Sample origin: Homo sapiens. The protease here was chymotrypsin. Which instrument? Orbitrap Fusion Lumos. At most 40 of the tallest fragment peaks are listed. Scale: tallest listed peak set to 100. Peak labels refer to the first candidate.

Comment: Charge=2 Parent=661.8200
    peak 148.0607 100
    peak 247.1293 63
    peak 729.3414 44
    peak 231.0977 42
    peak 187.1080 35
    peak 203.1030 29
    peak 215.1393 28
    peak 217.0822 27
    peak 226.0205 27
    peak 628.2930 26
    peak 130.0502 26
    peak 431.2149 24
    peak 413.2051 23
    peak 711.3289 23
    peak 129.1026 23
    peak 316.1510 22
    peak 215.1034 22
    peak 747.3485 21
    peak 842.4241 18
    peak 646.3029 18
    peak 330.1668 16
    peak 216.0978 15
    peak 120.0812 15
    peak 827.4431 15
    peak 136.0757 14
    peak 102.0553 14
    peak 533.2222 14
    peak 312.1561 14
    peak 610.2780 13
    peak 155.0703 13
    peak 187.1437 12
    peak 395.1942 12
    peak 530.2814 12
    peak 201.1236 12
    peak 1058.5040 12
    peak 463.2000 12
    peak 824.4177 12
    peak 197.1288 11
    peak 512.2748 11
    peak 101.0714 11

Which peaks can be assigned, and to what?
148.0607 -> y(1); 247.1293 -> y(2); 463.2000 -> y(4); 231.0977 -> b(2); 533.2222 -> b(5); 646.3029 -> b(6); 747.3485 -> b(7); 130.0502 -> y(1)-H2O; 628.2930 -> b(6)-H2O; 729.3414 -> b(7)-H2O; 842.4241 -> b(8)-H2O; 1058.5040 -> b(10)-H2O; 203.1030 -> a(2); 187.1080 -> internal DV-CO; 187.1437 -> internal LT-CO; 197.1288 -> internal LT-H2O; 201.1236 -> internal SL; 215.1034 -> internal DV; 215.1393 -> internal LT; 216.0978 -> internal SQ; 217.0822 -> internal ES; 312.1561 -> internal LTD-H2O; 316.1510 -> internal TDV; 330.1668 -> internal LTD; 431.2149 -> internal TLTD; 101.0714 -> Q immonium; 102.0553 -> E immonium

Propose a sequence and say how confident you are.
1. TESQSLTLTDVE [firm]

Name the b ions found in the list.
b2, b5, b6 and b7.

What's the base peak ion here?
The signal at m/z 148.0607 corresponds to y(1), namely the last residue (E), charge 1+.